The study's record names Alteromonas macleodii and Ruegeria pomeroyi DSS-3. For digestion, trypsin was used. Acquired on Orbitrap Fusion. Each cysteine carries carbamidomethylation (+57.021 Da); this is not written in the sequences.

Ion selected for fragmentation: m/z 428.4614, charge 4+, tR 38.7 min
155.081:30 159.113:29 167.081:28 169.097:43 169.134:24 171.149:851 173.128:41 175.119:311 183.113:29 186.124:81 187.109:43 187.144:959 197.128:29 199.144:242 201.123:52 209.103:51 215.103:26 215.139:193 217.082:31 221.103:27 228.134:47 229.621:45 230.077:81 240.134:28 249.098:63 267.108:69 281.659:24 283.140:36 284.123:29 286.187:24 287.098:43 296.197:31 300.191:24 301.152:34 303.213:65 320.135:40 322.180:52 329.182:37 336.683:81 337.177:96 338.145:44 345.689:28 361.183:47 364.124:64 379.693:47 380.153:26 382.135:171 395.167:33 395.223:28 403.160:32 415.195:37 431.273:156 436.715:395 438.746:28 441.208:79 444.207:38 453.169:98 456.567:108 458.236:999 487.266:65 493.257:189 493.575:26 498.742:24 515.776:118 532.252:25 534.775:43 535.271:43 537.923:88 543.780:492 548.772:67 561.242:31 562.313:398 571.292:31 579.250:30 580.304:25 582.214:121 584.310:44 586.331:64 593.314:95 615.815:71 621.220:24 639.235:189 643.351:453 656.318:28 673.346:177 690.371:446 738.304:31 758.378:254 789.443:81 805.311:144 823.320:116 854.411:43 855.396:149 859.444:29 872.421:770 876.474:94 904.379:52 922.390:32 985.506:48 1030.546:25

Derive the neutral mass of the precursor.
Neutral mass: 1709.816 Da; formula: (m/z − 1.00728) × 4.

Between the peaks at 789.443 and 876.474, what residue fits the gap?
Measured gap 87.031 versus residue mass 87.032: a match to serine (S).

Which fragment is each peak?
y1: 175.119
y2: 303.213
y3: 431.273
y4: 562.313
y4^2: 281.659
y5: 690.371
y5^2: 345.689
y6: 789.443
y6^2: 395.223
y7: 876.474
y8^2: 487.266
y9: 1030.546
y9^2: 515.776
y10^2: 580.304
y11^2: 615.815
y12^3: 456.567
y14^3: 537.923
b2: 215.103
b7: 738.304
b9: 922.390
y2-NH3: 286.187
y5-NH3: 673.346
y5-NH3^2: 337.177
y7-NH3: 859.444
y10-H2O^2: 571.292
b9-H2O: 904.379
a2: 187.109
internal-EGP: 284.123
internal-EHA-H2O: 320.135
internal-EHA: 338.145
internal-DEH-H2O: 364.124
internal-DEH: 382.135
internal-HAEG: 395.167

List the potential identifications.
VDEHAEGPSVQMQKR
Probability: 99%
Other possibilities: n/a
Likely also present: VVTINDGKPGER, charge 3, m/z 428.90; its peaks: b2 199.144, b3 300.191, y3 361.183, y4 458.236, y5 586.331, y6 643.351, y7 758.378, y8 872.421, y9 985.506